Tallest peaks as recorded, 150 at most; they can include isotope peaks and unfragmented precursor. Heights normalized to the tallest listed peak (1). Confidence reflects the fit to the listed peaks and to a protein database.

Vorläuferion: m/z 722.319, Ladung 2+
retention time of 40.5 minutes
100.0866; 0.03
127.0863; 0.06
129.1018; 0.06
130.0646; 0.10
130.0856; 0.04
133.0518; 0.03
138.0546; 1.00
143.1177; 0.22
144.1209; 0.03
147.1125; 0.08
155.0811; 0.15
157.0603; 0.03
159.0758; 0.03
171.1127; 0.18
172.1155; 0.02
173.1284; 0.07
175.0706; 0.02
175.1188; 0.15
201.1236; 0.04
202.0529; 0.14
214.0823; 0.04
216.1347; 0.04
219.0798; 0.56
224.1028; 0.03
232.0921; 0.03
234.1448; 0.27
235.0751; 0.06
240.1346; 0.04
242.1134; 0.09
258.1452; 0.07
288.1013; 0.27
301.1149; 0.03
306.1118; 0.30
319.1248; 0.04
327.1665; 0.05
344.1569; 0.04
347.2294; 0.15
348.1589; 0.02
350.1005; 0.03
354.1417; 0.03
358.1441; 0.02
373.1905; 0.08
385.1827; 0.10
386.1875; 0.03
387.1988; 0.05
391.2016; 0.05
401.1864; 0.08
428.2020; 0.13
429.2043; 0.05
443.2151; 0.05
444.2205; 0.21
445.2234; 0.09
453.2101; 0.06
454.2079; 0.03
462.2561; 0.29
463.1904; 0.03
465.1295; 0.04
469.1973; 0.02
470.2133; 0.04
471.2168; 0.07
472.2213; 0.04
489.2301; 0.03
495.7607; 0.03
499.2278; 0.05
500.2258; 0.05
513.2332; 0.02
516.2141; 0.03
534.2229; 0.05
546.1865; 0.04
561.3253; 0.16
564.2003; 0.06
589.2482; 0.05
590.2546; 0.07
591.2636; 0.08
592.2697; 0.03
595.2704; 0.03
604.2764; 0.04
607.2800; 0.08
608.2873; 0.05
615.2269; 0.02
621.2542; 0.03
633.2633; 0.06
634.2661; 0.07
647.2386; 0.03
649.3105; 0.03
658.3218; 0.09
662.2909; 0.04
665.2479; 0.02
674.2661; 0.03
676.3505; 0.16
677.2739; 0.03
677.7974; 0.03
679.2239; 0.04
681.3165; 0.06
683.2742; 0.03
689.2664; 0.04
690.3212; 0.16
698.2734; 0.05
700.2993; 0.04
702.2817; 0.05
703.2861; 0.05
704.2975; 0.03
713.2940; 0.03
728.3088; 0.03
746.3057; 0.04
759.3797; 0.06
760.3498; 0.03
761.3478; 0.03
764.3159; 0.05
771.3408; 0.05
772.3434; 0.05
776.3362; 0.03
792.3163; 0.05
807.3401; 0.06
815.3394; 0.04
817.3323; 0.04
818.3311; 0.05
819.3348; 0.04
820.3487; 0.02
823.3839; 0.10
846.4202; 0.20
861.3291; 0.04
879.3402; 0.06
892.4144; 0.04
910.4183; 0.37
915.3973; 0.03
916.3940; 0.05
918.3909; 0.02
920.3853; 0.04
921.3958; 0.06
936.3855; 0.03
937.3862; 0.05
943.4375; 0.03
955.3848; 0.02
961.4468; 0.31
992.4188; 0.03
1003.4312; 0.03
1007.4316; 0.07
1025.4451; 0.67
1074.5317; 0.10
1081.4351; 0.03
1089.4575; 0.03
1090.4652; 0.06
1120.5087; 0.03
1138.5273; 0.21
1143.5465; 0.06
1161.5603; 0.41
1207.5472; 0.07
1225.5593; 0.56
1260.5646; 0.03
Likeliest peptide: AM(ox)SLDSM(ox)DVDLSK 99%
Modified residues: oxidation on M2 and oxidation on M7; Molecular formula: C57H98N14O25S2; Explained intensity: 50%; Bonds covered: 11 of 12; Protein match: CGL160/ATPI domain-containing protein (KIW84_073667, A0A9D4ZZC8); Position in protein: 115-127; Species: Pisum sativum
Assignments:
129.10 → y1-H2O+
130.09 → y1-NH3+
147.11 → y1+
155.08 → b2-CH4SO+
173.13 → int. SL-CO
201.12 → int. SL
216.13 → y2-H2O+
219.08 → b2+
234.14 → y2+
235.08 → int. M(ox)S
242.11 → b3-CH4SO+
288.10 → b3-H2O+
306.11 → b3+
347.23 → y3+
348.16 → int. M(ox)SL
350.10 → int. DSM(ox)
401.19 → b4-H2O+
443.22 → int. DVDL
462.26 → y4+
465.13 → int. DSM(ox)D
516.21 → b5-H2O+
534.22 → b5+
561.33 → y5+
604.28 → y11-H2O++
621.25 → b6+
676.35 → y6+
677.80 → y12-H2O++
690.32 → prec-CH4SO++
823.38 → y7+
846.42 → y8-CH4SO+
892.41 → y8-H2O+
910.42 → y8+
918.39 → b9-CH4SO+
961.45 → y9-CH4SO+
1007.43 → y9-H2O+
1025.45 → y9+
1074.53 → y10-CH4SO+
1120.51 → y10-H2O+
1138.53 → y10+
1161.56 → y11-CH4SO+
1207.55 → y11-H2O+
1225.56 → y11+

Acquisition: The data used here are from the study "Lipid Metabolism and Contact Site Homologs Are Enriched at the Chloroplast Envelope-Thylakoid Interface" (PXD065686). The sample analysed here came from Lathyrus oleraceus. The sample: material: chloroplast membrane fraction; extract: sucrose gradient membrane fraction, in-gel tryptic digest. The digestion used trypsin. Mass spectrometer: Orbitrap Eclipse.